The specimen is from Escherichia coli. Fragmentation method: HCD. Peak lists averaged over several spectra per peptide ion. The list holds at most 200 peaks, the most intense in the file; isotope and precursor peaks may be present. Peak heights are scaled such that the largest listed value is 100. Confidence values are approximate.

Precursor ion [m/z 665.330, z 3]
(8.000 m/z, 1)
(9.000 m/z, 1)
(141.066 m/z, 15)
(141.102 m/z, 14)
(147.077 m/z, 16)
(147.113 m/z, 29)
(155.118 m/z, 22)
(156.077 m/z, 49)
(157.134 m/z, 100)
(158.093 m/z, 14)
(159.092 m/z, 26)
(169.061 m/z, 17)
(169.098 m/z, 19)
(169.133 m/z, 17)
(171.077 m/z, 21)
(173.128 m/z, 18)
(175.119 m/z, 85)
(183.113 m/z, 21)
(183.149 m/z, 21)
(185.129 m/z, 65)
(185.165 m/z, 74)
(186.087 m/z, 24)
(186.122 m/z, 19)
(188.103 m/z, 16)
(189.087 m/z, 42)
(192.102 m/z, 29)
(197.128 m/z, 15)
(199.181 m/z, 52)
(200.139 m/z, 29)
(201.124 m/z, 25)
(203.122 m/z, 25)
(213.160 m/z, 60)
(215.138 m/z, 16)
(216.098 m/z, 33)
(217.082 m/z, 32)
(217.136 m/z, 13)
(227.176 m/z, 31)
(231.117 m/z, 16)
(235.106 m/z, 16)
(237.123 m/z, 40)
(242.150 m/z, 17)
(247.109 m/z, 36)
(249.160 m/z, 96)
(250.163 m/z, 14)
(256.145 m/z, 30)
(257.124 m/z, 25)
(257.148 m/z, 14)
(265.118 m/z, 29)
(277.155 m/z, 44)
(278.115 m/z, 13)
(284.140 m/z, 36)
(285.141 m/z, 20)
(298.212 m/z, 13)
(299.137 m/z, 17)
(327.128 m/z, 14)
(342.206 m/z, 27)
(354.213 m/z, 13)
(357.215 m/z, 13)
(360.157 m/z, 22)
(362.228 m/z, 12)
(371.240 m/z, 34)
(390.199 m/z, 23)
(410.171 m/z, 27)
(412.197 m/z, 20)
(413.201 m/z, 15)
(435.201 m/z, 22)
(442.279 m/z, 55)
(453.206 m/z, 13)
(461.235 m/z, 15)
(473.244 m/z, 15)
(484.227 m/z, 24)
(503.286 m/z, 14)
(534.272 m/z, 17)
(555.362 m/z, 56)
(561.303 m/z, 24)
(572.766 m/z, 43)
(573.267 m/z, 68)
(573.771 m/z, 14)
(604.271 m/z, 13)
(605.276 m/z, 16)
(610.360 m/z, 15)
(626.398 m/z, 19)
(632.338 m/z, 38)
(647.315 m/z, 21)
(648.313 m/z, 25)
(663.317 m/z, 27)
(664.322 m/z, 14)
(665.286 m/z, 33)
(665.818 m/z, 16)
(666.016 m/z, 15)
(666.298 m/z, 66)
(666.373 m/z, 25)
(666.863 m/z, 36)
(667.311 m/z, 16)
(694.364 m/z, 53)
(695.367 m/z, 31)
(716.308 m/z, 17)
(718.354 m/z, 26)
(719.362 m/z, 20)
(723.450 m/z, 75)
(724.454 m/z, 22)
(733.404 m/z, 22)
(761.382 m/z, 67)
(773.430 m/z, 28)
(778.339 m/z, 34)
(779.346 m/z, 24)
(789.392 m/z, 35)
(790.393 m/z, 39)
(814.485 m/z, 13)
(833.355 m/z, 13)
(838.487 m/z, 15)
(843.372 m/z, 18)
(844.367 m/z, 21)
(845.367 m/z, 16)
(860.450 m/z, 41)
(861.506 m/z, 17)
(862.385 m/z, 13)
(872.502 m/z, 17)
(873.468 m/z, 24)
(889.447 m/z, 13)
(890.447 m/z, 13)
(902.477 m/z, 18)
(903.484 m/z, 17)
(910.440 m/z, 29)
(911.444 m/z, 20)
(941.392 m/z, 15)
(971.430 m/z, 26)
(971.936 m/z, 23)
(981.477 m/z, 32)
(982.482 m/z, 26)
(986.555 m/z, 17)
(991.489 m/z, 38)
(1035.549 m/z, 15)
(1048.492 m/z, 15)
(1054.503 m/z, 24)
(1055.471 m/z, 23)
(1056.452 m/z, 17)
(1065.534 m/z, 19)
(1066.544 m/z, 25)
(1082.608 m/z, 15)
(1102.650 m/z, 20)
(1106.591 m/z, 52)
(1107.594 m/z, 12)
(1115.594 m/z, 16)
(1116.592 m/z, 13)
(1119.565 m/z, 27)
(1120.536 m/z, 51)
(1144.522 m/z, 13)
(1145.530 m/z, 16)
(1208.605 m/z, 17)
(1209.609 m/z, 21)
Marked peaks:
175.119 y1
484.227 y4
694.364 y6
910.440 y8
981.477 y9
1208.605 y11
185.129 b2
158.093 y1-NH3
1066.544 b11-H2O
157.134 a2
695.367 y6 isotope
911.444 y8 isotope
982.482 y9 isotope
1209.609 y11 isotope
Suggested sequence: ALAGN[Deamidated]MNINLASEPIGHDR 60% / ALAGNMN[Deamidated]INLASEPIGHDR 20% / ALAGNMNIN[Deamidated]LASEPIGHDR 15%
Protein match: Aconitate hydratase A (acnA, P25516); Protein positions: 559-577